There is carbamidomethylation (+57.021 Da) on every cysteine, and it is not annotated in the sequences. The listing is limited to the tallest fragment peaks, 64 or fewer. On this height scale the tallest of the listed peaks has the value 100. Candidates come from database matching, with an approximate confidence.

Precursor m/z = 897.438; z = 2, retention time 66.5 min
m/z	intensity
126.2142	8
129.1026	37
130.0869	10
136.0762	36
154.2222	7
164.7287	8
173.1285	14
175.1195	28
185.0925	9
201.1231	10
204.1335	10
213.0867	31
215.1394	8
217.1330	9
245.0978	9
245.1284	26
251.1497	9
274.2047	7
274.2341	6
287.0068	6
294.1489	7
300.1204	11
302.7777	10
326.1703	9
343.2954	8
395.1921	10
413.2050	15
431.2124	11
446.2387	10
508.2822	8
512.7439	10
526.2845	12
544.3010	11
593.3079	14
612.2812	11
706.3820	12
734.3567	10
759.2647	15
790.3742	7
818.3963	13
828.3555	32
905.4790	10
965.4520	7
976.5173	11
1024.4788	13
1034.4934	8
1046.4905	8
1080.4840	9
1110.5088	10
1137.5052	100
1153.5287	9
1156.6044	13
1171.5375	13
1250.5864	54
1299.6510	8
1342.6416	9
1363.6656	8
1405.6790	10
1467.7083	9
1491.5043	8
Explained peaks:
  175.1195 y1 +R
  818.3963 y6
  1080.4840 y8 +FD
  1137.5052 y9 +G
  1250.5864 y10 +L
  1363.6656 y11 +L
  431.2124 b4
  544.3010 b5 +L
  976.5173 b9
  413.2050 b4-H2O
  526.2845 b5-H2O
  201.1231 a2
First choice: IDTTLLGFDNNTWQR [good]
Mods: none
Molecular formula: C79H120N22O26
Monoisotopic mass: 1792.8744 Da
Intensity explained: 33%
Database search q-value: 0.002
Measured neutral mass: 1792.861 Da
Order not shown by the fragments: I1-T4, F8-D9, N10-Q14

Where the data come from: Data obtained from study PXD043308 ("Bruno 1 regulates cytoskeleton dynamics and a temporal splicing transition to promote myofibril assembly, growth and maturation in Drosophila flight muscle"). Sample from Drosophila melanogaster. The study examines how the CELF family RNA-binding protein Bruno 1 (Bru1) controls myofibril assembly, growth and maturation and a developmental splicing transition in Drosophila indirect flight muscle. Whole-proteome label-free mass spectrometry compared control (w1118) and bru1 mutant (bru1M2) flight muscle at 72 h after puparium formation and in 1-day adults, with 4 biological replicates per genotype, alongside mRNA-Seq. Conditions of this sample: material: flight muscle. Protein digestion was performed with trypsin. Acquisition: HCD on Q Exactive HF.